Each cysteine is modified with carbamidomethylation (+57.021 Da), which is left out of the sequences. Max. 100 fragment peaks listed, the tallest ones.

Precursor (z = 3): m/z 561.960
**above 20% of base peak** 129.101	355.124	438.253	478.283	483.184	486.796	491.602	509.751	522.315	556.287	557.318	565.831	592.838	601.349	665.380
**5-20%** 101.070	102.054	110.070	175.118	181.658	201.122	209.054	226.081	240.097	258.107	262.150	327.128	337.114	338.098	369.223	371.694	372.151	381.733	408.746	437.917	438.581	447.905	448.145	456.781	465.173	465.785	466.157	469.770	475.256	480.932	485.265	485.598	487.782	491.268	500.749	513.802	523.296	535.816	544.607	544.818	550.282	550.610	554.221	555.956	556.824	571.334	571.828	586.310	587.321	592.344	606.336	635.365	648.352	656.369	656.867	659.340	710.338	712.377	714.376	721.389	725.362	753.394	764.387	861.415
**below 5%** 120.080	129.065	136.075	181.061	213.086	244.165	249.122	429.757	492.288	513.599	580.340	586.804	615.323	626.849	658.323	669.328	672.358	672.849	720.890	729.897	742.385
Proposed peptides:
#1 [Gln->pyro-Glu]-QNEQASAPPPRRPPR [0.99]
Modified residues: cyclisation to pyroglutamate on the N-terminus; Elemental formula: C71H114N26O22; Calculated mass: 1682.8601 Da; Cleavages seen: 8 of 14; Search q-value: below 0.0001; Protein match: 182 kDa tankyrase-1-binding protein (Tnks1bp1, P58871); Protein positions: 1523-1537; Measured neutral mass: 1682.858 Da
Assignments:
- 101.070: imm Q
- 102.054: imm E
- 175.118: y1+
- 209.054: b2-NH3+
- 226.081: b2+
- 240.097: internal-EQ-H2O
- 258.107: internal-EQ
- 327.128: a3+
- 337.114: b3-H2O+
- 338.098: b3-NH3+
- 355.124: b3+
- 369.223: y3+
- 372.151: internal-NEQ
- 429.757: y7-NH3++
- 465.173: b4-H2O+
- 466.157: b4-NH3+
- 478.283: y8-NH3++
- 483.184: b4+
- 486.796: y8++
- 513.802: y9-NH3++
- 522.315: y9++
- 554.221: b5+
- 555.956: p-H2O+++
- 556.287: p-NH3+++
- 556.824: y10-H2O++
- 557.318: y10-NH3++
- 565.831: y10++
- 592.344: y11-H2O++
- 592.838: y11-NH3++
- 601.349: y11++
- 656.369: y12-H2O++
- 656.867: y12-NH3++
- 658.323: b12++
- 665.380: y12++
- 720.890: y13-H2O++
- 721.389: y13-NH3++
- 729.897: y13++

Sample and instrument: Species sampled: Mus musculus. Recorded for this sample: material: keratinocytes; genotype: Cre-inducible TurboID-MAP3K1 transgenic. Enzyme used for proteolysis: trypsin. Instrument = Orbitrap Eclipse; fragmentation = HCD.